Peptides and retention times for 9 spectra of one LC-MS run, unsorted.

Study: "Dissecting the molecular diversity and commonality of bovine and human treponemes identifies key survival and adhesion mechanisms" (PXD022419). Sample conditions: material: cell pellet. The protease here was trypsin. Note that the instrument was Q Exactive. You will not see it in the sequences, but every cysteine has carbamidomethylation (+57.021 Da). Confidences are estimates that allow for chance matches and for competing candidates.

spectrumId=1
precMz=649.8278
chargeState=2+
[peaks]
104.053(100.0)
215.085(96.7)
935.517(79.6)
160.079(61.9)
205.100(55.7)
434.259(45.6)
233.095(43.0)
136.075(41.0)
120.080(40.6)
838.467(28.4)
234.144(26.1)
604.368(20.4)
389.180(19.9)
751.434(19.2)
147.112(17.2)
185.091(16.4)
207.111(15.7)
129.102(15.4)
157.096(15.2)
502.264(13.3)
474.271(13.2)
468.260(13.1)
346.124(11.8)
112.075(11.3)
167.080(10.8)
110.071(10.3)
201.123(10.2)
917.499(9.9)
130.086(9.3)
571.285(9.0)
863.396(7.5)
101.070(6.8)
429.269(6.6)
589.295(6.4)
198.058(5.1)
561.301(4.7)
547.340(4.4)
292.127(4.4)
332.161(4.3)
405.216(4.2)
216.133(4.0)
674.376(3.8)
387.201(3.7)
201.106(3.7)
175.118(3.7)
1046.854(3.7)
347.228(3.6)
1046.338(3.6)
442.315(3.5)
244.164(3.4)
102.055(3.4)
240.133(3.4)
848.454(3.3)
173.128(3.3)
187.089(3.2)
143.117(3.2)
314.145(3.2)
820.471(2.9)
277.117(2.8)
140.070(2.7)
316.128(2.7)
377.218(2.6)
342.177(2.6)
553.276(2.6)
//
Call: MTMPSFGISLSK
Probability correct: 0.99
Matched peaks: 104.05 = imm M, 120.08 = imm F, 129.10 = y1-H2O, 130.09 = y1-NH3, 147.11 = y1, 157.10 = int. PS-CO, 167.08 = int. PS-H2O, 173.13 = int. IS-CO, 185.09 = int. PS, 201.12 = int. IS, 205.10 = a2, 215.09 = b2-H2O, 216.13 = y2-H2O, 233.10 = b2, 234.14 = y2, 292.13 = int. SFG, 332.16 = int. PSF, 346.12 = b3-H2O, 347.23 = y3, 389.18 = int. PSFG, 434.26 = y4, 468.26 = y9++, 502.26 = int. PSFGI, 547.34 = y5, 589.30 = int. PSFGIS, 604.37 = y6, 751.43 = y7, 838.47 = y8, 917.50 = y9-H2O, 935.52 = y9
RT: 64.7 min

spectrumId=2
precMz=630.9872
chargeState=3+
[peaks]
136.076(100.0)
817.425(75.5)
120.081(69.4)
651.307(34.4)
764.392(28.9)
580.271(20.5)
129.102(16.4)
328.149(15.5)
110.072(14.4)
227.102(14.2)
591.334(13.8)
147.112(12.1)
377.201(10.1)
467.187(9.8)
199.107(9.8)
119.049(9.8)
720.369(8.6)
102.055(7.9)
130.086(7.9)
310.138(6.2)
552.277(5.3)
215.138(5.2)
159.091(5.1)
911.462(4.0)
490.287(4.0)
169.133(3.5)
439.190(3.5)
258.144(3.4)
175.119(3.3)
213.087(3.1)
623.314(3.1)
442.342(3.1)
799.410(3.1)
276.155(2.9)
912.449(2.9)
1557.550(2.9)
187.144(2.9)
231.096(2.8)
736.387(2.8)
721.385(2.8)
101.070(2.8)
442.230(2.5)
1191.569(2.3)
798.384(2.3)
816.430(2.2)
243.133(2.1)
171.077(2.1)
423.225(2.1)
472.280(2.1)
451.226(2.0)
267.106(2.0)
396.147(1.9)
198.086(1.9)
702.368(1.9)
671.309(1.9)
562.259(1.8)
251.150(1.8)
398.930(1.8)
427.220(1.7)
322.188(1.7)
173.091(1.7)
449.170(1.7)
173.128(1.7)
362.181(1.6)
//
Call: AEEHLALFYPETLTEK
Probability correct: 0.99
Matched peaks: 102.06 = imm E, 110.07 = imm H, 120.08 = imm F, 129.10 = y1-H2O, 130.09 = y1-NH3, 136.08 = imm Y, 147.11 = y1, 173.09 = a2, 187.14 = int. TL-CO, 199.11 = int. PE-CO, 213.09 = int. ET-H2O, 215.14 = int. TL, 227.10 = int. PE, 231.10 = int. ET, 251.15 = int. HL, 258.14 = y2-H2O, 267.11 = int. EH, 276.16 = y2, 310.14 = int. PET-H2O, 322.19 = int. HLA, 328.15 = int. PET, 377.20 = y3, 439.19 = a4, 449.17 = b4-H2O, 451.23 = int. EHLA, 467.19 = b4, 472.28 = y4-H2O, 490.29 = y4, 552.28 = a5, 562.26 = b5-H2O, 580.27 = b5, 591.33 = y5, 623.31 = a6, 651.31 = b6, 702.37 = y6-H2O, 720.37 = y6, 764.39 = b7, 799.41 = y7-H2O, 817.43 = y7, 911.46 = b8
RT: 59.8 min

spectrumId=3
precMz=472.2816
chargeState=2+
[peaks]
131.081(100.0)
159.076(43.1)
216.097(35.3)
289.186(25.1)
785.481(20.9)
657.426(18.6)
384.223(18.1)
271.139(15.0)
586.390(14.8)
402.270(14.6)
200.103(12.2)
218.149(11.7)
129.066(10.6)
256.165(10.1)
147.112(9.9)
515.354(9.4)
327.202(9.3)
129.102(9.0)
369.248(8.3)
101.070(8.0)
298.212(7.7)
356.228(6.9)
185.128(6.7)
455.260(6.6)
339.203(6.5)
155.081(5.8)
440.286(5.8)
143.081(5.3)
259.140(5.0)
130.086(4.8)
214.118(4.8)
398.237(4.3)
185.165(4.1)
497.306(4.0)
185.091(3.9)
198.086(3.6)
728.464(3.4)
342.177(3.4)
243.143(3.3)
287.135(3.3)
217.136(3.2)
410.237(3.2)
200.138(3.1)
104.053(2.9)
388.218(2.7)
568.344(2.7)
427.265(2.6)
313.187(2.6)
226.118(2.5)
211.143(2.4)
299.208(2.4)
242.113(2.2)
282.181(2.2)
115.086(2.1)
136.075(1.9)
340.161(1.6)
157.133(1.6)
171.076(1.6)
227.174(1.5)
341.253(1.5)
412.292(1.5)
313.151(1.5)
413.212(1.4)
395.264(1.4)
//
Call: SAGAAALIAAK
Probability correct: 0.99
Matched peaks: 101.07 = int. AG-CO, 115.09 = int. AA-CO, 129.07 = int. AG, 129.10 = y1-H2O, 130.09 = y1-NH3, 131.08 = a2, 143.08 = int. AA, 147.11 = y1, 157.13 = int. AL-CO, 159.08 = b2, 185.13 = int. AL, 198.09 = b3-H2O, 200.10 = int. AGA, 200.14 = y2-H2O, 214.12 = int. AAA, 216.10 = b3, 218.15 = y2, 227.17 = int. LI, 256.17 = int. AAL, 259.14 = a4, 271.14 = int. AGAA, 287.14 = b4, 289.19 = y3, 298.21 = int. ALI, 327.20 = int. AAAL, 340.16 = b5-H2O, 369.25 = int. AALI, 402.27 = y4, 515.35 = y5, 586.39 = y6, 657.43 = y7, 728.46 = y8, 785.48 = y9
RT: 37.5 min

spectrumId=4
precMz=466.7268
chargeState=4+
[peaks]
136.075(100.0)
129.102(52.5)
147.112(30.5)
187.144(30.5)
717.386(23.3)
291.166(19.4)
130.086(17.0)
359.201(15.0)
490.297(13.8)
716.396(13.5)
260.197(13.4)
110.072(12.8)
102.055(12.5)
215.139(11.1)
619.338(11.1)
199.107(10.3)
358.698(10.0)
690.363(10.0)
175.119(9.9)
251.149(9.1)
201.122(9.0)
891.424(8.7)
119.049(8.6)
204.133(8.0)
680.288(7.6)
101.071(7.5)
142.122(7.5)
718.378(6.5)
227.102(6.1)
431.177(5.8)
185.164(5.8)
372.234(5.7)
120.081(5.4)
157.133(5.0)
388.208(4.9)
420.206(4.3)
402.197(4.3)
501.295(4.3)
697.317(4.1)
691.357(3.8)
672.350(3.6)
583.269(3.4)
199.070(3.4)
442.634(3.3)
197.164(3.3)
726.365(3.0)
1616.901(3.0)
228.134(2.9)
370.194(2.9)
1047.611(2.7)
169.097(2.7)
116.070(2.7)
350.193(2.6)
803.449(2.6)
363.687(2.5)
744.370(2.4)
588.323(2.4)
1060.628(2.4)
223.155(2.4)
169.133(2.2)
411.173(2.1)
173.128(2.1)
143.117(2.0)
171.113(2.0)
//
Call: LHHISSSEYLNYESGK
Probability correct: 0.99
Matched peaks: 102.06 = imm E, 110.07 = imm H, 129.10 = y1-H2O, 130.09 = y1-NH3, 136.08 = imm Y, 147.11 = y1, 173.13 = int. IS-CO, 201.12 = int. IS, 204.13 = y2, 223.16 = a2, 228.13 = int. LN, 251.15 = b2, 291.17 = y3, 370.19 = b3-H2O, 388.21 = b3, 402.20 = y4-H2O, 420.21 = y4, 501.30 = b4, 583.27 = y5, 588.32 = b5, 680.29 = y6-NH3, 697.32 = y6, 744.37 = b7-H2O, 891.42 = b8
RT: 35.5 min

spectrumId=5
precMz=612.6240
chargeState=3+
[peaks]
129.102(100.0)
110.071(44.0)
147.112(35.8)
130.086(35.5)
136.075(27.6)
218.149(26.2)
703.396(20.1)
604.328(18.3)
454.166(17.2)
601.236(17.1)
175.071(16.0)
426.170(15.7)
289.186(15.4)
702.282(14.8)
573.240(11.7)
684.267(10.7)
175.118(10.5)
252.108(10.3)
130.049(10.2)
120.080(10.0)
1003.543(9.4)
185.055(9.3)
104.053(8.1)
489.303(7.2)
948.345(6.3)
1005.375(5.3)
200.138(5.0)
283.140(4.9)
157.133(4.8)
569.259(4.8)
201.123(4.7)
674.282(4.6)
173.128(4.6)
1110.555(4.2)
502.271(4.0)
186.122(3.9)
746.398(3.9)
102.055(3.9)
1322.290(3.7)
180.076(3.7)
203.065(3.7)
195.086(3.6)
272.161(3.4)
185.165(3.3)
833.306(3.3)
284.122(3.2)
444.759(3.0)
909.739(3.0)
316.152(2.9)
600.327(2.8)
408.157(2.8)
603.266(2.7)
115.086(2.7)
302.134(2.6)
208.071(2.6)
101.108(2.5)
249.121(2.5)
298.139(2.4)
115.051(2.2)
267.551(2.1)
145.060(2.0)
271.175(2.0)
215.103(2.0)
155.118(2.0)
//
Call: DSGGHFTMDGKVDSLAAK
Probability correct: 0.99
Matched peaks: 101.11 = imm K, 104.05 = imm M, 110.07 = imm H, 115.05 = int. GG, 120.08 = imm F, 129.10 = y1-H2O, 130.09 = y1-NH3, 145.06 = int. SG, 147.11 = y1, 175.07 = a2, 185.06 = b2-H2O, 186.12 = int. GK, 195.09 = int. GH, 200.14 = y2-H2O, 201.12 = y2-NH3, 203.07 = b2, 215.10 = int. VD, 218.15 = y2, 249.12 = int. FT, 252.11 = int. GGH, 271.18 = y3-H2O, 272.16 = y3-NH3, 284.12 = int. VDS-H2O, 289.19 = y3, 302.13 = int. VDS, 408.16 = b8-H2O++, 426.17 = a5, 444.76 = y9++, 454.17 = b5, 489.30 = y5, 502.27 = y10++, 573.24 = a6, 601.24 = b6, 604.33 = y6, 674.28 = b13++, 684.27 = b7-H2O, 702.28 = b7, 703.40 = y7, 948.35 = b9, 1003.54 = y10, 1005.38 = b10
RT: 41.0 min

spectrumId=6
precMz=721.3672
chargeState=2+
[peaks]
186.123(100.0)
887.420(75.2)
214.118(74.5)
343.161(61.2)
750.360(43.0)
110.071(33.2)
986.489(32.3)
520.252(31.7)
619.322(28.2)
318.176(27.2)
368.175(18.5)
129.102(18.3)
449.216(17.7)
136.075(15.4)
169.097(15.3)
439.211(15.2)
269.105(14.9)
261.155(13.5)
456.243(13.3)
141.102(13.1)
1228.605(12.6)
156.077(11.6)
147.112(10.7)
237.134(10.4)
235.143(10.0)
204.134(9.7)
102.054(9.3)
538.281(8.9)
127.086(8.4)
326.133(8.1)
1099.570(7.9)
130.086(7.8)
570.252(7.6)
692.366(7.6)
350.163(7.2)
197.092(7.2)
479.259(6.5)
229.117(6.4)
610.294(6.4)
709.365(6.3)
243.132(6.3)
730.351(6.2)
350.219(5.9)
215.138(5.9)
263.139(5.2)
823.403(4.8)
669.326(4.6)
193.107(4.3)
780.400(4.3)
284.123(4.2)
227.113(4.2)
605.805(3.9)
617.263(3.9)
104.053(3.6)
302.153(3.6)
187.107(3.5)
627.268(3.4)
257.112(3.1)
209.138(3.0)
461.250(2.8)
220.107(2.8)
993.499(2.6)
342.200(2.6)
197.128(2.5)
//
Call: NVEIVHMVAMGGGK
Probability correct: 0.99
Matched peaks: 102.05 = imm E, 104.05 = imm M, 110.07 = imm H, 129.10 = y1-H2O, 130.09 = y1-NH3, 147.11 = y1, 186.12 = a2, 187.11 = y2-NH3, 197.09 = b2-NH3, 204.13 = y2, 209.14 = int. VH-CO, 214.12 = b2, 215.14 = int. EI-CO, 229.12 = int. VE, 237.13 = int. VH, 243.13 = int. EI, 261.16 = y3, 269.11 = int. HM, 302.15 = int. MVA, 318.18 = y4, 326.13 = b3-NH3, 342.20 = int. VEI, 343.16 = b3, 350.22 = int. IVH, 368.18 = int. VHM, 439.21 = int. HMVA, 449.22 = y5, 456.24 = b4, 479.26 = int. EIVH, 520.25 = y6, 538.28 = b5-NH3, 605.81 = y12-H2O++, 619.32 = y7, 692.37 = b6, 750.36 = y8, 823.40 = b7, 887.42 = y9, 986.49 = y10, 1099.57 = y11, 1228.61 = y12
RT: 47.3 min

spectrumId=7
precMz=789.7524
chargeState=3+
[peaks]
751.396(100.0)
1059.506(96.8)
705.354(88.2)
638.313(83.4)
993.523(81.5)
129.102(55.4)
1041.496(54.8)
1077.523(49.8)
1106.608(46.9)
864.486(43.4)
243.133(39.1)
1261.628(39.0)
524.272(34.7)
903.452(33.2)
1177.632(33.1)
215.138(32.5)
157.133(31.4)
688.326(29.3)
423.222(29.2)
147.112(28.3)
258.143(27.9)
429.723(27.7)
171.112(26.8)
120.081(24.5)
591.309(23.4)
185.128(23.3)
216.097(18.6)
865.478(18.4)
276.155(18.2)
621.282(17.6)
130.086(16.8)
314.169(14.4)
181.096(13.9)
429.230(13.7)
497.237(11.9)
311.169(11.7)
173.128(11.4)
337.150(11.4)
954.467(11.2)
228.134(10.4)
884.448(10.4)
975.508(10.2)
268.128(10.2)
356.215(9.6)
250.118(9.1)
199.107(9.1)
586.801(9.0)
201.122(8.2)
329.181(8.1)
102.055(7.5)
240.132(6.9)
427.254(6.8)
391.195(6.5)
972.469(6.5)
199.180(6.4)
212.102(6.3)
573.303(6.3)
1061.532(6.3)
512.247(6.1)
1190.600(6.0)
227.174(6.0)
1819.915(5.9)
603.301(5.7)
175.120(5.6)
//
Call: KFDTVNPTSSLALEILNTFEK
Probability correct: 0.99
Matched peaks: 102.06 = imm E, 120.08 = imm F, 129.10 = y1-H2O, 130.09 = y1-NH3, 147.11 = y1, 157.13 = int. LA-CO, 171.11 = int. PT-CO, 173.13 = int. TV-CO, 181.10 = int. PT-H2O, 185.13 = int. LA, 199.11 = int. PT, 199.18 = int. IL-CO, 201.12 = int. TV, 212.10 = int. NP, 215.14 = int. LE-CO, 216.10 = int. NT, 227.17 = int. IL, 228.13 = int. LN, 243.13 = int. LE, 258.14 = y2-H2O, 276.16 = y2, 311.17 = int. VNP, 314.17 = int. ALE, 329.18 = int. LNT, 356.22 = int. LEI, 391.20 = b3, 423.22 = y3, 427.25 = int. LALE, 524.27 = y4, 573.30 = b5-H2O, 586.80 = b11-H2O++, 591.31 = b5, 621.28 = y5-NH3, 638.31 = y5, 688.33 = b6-NH3, 705.35 = b6, 751.40 = y6, 864.49 = y7, 865.48 = b16++, 903.45 = b8, 972.47 = b9-H2O, 975.51 = y8-H2O, 993.52 = y8, 1059.51 = b10-H2O, 1077.52 = b10, 1106.61 = y9, 1177.63 = y10, 1190.60 = b11, 1261.63 = b12
RT: 82.3 min

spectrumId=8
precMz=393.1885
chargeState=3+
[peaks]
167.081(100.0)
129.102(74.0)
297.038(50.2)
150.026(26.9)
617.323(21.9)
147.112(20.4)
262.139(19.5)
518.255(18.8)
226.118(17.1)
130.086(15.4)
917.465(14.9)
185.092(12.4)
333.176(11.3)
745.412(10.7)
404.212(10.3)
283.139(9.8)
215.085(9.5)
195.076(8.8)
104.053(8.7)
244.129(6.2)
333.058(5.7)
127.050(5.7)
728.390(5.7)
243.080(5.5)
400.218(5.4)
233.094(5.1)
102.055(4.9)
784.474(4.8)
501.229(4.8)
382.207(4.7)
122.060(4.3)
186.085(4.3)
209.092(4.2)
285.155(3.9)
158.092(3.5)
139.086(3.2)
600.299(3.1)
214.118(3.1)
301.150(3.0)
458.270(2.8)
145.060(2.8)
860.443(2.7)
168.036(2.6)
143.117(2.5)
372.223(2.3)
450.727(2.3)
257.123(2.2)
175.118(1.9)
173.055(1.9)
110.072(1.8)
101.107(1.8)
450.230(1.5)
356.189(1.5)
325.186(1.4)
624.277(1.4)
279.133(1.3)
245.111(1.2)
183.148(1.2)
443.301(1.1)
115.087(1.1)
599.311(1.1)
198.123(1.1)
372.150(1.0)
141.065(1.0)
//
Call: EMGDKVNAADK
Probability correct: 0.99
Matched peaks: 101.11 = imm K, 102.06 = a1, 104.05 = imm M, 129.10 = y1-H2O, 130.09 = y1-NH3, 147.11 = y1, 233.09 = a2, 243.08 = b2-H2O, 244.13 = y2-H2O, 245.11 = y2-NH3, 257.12 = int. NAA, 262.14 = y2, 285.16 = int. VNA, 301.15 = int. GDK, 333.18 = y3, 356.19 = int. VNAA, 372.15 = int. NAAD, 400.22 = int. GDKV, 404.21 = y4, 450.23 = y9-H2O++, 450.73 = y9-NH3++, 501.23 = y5-NH3, 518.26 = y5, 599.31 = y6-H2O, 600.30 = y6-NH3, 617.32 = y6, 728.39 = y7-NH3, 745.41 = y7, 860.44 = y8, 917.47 = y9
RT: 20.0 min

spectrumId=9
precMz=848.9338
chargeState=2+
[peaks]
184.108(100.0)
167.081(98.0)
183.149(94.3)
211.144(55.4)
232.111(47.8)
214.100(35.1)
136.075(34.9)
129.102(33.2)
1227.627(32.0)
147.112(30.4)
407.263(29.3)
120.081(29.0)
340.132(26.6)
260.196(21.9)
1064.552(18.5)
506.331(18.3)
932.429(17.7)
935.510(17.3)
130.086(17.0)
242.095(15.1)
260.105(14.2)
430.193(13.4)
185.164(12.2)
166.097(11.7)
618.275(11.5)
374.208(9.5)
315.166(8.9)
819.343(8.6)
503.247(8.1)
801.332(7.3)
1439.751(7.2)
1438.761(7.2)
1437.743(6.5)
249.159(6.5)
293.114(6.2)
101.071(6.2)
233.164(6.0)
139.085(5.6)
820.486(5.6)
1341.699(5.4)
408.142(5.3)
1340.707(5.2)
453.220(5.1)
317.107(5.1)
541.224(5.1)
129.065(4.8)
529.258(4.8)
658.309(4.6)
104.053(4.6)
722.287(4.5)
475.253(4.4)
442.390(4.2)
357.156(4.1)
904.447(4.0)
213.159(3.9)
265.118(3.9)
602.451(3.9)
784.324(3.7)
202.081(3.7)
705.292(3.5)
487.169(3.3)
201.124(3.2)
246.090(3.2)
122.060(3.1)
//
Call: QMPLYEDSNLVFLK
Probability correct: 0.99
Matched peaks: 101.07 = a1, 104.05 = imm M, 120.08 = imm F, 129.10 = y1-H2O, 130.09 = y1-NH3, 136.08 = imm Y, 147.11 = y1, 232.11 = a2, 242.10 = b2-H2O, 260.11 = b2, 260.20 = y2, 315.17 = int. SNL, 317.11 = int. DSN, 340.13 = b3-NH3, 357.16 = b3, 374.21 = int. PLY, 407.26 = y3, 430.19 = int. DSNL, 453.22 = b4-NH3, 503.25 = int. PLYE, 506.33 = y4, 618.28 = int. PLYED, 820.49 = y7, 935.51 = y8, 1064.55 = y9, 1227.63 = y10, 1340.71 = y11, 1341.70 = y11 M+1, 1437.74 = y12
RT: 69.1 min